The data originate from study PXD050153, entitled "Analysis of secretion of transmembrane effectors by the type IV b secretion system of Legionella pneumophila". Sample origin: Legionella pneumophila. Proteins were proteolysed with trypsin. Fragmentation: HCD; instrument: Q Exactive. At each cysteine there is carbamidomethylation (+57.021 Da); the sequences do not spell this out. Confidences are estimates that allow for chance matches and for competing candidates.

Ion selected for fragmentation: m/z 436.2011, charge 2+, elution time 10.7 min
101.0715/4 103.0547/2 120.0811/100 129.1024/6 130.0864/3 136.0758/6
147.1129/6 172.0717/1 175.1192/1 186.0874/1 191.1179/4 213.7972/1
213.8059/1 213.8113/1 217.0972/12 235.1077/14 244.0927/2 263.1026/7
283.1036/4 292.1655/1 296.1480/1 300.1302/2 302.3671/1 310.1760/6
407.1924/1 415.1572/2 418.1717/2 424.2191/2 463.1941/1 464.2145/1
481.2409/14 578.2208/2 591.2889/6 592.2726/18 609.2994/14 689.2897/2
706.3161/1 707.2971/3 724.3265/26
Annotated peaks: 147.1129 -> y1; 310.1760 -> y2; 424.2191 -> y3; 481.2409 -> y4; 609.2994 -> y5; 724.3265 -> y6; 263.1026 -> b2; 129.1024 -> y1-H2O; 130.0864 -> y1-NH3; 292.1655 -> y2-H2O; 407.1924 -> y3-NH3; 464.2145 -> y4-NH3; 592.2726 -> y5-NH3; 706.3161 -> y6-H2O; 707.2971 -> y6-NH3; 235.1077 -> a2; 172.0717 -> GN internal; 186.0874 -> QG internal; 244.0927 -> DQ internal; 300.1302 -> QGN internal; 415.1572 -> DQGN internal; 463.1941 -> QGNY internal; 101.0715 -> immonium Q; 120.0811 -> immonium F; 136.0758 -> immonium Y
Top hit: FDQGNYK
Match probability: 0.99
Not ruled out: n/a
PTMs: none; Chemical formula: C39H54N10O13; Calculated monoisotopic mass: 870.3872 Da; Mass error: +0.5 ppm; Intensity explained: 86%; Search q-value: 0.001